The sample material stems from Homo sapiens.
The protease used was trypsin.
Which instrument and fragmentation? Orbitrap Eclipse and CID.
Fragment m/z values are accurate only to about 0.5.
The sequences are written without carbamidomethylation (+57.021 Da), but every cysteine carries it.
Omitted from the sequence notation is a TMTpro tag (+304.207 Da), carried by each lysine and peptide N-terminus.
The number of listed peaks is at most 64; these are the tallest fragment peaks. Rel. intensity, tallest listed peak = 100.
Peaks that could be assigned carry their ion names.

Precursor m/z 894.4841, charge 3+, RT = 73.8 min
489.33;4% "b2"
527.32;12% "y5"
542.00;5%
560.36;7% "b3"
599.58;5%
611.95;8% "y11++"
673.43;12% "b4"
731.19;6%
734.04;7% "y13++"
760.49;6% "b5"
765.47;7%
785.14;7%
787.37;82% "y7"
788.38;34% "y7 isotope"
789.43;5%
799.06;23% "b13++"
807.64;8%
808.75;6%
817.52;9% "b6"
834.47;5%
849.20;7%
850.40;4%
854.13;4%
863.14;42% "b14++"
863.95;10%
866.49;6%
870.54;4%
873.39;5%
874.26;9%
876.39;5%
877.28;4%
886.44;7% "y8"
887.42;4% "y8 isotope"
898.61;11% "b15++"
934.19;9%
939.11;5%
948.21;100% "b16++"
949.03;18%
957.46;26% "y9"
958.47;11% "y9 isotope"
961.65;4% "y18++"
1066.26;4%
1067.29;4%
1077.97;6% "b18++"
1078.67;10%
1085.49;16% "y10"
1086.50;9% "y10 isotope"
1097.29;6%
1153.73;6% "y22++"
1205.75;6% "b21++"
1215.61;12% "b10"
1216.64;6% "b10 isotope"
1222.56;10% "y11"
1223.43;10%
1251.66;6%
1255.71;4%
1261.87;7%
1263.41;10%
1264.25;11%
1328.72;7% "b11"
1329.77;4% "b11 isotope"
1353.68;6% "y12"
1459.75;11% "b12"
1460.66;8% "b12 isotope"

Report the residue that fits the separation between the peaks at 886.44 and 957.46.
The residue mass of alanine (A) is 71.04, which matches the gap of 71.02.

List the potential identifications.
{"ALALSGPSVDLMHQAVPYPSAPR": "99%"}

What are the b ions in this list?
b2, b3, b4, b5, b6, b10, b11, b12, b13, b14, b15, b16, b18 and b21.

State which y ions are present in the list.
y5, y7, y8, y9, y10, y11, y12, y13, y18 and y22.

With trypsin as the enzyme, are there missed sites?
Missed cleavages: none.